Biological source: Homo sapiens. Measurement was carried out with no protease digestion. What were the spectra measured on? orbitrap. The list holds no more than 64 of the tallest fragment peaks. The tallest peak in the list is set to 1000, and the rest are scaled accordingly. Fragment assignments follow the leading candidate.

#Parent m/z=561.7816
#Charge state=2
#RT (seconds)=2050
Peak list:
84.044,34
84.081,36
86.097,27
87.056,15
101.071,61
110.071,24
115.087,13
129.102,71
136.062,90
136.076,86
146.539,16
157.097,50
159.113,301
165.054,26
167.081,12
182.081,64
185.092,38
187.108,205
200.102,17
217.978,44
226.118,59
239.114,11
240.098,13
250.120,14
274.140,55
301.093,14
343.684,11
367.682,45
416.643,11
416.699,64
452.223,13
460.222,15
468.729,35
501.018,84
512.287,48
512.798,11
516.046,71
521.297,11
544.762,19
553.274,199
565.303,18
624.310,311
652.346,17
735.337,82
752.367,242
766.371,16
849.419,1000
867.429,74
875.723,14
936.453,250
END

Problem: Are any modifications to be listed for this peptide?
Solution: No, none.

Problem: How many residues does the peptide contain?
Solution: The peptide is 10 residues long.

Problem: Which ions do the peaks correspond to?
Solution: imm. Q-NH3 (84.044); imm. N (87.056); imm. Q (101.071); imm. Y (136.076); int. SP-CO (157.097); a2 (159.113); int. SP-H2O (167.081); y1 (182.081); int. SP (185.092); b2 (187.108); int. QA (200.102); int. PQ (226.118); b3 (274.140); y6-H2O^2 (367.682); y7-NH3^2 (416.699); y8-NH3^2 (460.222); y8^2 (468.729); y4 (553.274); y5 (624.310); y6-NH3 (735.337); y6 (752.367); y7 (849.419); y8 (936.453)

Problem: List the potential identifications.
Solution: SVSPQANRTY
Probability correct: 99%

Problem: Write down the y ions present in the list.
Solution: y1, y4, y5, y6, y7 and y8.